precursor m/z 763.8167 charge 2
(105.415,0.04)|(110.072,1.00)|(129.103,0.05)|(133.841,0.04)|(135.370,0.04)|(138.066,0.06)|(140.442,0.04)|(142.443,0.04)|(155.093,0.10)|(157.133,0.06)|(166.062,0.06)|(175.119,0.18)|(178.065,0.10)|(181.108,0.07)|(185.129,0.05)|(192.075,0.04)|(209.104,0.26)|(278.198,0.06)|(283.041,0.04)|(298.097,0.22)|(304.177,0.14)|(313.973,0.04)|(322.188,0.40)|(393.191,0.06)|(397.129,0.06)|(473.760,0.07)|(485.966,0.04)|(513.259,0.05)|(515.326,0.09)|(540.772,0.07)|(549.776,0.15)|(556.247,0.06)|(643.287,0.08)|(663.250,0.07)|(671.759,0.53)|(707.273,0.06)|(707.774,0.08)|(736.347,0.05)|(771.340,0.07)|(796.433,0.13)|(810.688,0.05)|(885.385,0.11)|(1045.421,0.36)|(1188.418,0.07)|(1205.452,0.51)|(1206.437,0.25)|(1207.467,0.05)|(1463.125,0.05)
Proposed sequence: IAHC[Carbamidomethyl]C[Carbamidomethyl]NQSYSMR
ID confidence: 99%
Formula: C60H95N21O20S3
Calculated mass: 1525.6224 Da
Precursor neutral mass: 1525.619 Da
Ion assignments:
(105.415,0.04) (unassigned)|(110.072,1.00) (H immonium)|(129.103,0.05) (unassigned)|(133.841,0.04) (unassigned)|(135.370,0.04) (unassigned)|(138.066,0.06) (unassigned)|(140.442,0.04) (unassigned)|(142.443,0.04) (unassigned)|(155.093,0.10) (unassigned)|(157.133,0.06) (a2+)|(166.062,0.06) (unassigned)|(175.119,0.18) (y1+)|(178.065,0.10) (unassigned)|(181.108,0.07) (internal AH-CO)|(185.129,0.05) (b2+)|(192.075,0.04) (unassigned)|(209.104,0.26) (internal AH)|(278.198,0.06) (unassigned)|(283.041,0.04) (unassigned)|(298.097,0.22) (internal HC[Carbamidomethyl])|(304.177,0.14) (b3-H2O+)|(313.973,0.04) (unassigned)|(322.188,0.40) (b3+)|(393.191,0.06) (y3+)|(397.129,0.06) (unassigned)|(473.760,0.07) (unassigned)|(485.966,0.04) (unassigned)|(513.259,0.05) (unassigned)|(515.326,0.09) (unassigned)|(540.772,0.07) (unassigned)|(549.776,0.15) (unassigned)|(556.247,0.06) (unassigned)|(643.287,0.08) (y5+)|(663.250,0.07) (y10-NH3++)|(671.759,0.53) (y10++)|(707.273,0.06) (y11++)|(707.774,0.08) (y11++ isotope)|(736.347,0.05) (unassigned)|(771.340,0.07) (y6+)|(796.433,0.13) (unassigned)|(810.688,0.05) (unassigned)|(885.385,0.11) (y7+)|(1045.421,0.36) (y8+)|(1188.418,0.07) (y9-NH3+)|(1205.452,0.51) (y9+)|(1206.437,0.25) (unassigned)|(1207.467,0.05) (unassigned)|(1463.125,0.05) (unassigned)

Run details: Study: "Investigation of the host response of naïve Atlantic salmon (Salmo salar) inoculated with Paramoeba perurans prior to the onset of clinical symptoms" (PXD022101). The analysed material came from Salmo salar. Conditions of this sample: material: blood serum. Protein cleavage by trypsin. Acquisition: HCD on Q Exactive.